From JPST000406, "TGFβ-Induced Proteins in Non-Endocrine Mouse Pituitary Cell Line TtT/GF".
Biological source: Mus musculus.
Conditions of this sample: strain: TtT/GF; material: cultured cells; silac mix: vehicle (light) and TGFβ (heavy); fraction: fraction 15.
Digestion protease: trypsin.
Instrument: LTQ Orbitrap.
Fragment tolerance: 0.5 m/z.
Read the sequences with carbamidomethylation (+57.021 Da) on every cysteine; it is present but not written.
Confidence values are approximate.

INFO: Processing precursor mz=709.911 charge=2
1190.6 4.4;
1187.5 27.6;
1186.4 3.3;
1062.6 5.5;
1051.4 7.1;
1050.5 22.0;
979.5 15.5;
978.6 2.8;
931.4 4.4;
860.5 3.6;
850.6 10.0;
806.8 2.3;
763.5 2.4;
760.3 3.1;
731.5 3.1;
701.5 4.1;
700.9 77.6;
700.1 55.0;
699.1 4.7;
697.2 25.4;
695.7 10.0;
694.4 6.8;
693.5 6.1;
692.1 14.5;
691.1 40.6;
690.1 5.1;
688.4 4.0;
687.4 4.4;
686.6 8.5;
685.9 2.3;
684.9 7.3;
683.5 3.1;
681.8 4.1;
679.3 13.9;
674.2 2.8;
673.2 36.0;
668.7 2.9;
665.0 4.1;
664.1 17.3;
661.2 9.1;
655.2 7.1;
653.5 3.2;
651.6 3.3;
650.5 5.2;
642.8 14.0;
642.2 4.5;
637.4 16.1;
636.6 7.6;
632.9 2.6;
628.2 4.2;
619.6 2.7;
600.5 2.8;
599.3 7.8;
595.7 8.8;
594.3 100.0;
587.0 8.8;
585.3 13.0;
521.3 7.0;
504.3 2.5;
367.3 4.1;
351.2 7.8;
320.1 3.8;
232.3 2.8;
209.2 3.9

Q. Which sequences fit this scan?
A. K[+6.0201]PHAESLELQVR[+6.0201] (confidence 99%)

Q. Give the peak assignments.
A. 232.3 -> b2, 351.2 -> b3-H2O, 504.3 -> y4-NH3, 521.3 -> y4, 585.3 -> y10-H2O 2+, 594.3 -> y10 2+, 642.8 -> y11 2+, 650.5 -> y5, 700.9 -> parent-H2O 2+, 763.5 -> y6, 850.6 -> y7, 979.5 -> y8, 1050.5 -> y9, 1051.4 -> y9 M+1, 1187.5 -> y10

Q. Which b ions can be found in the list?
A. b2.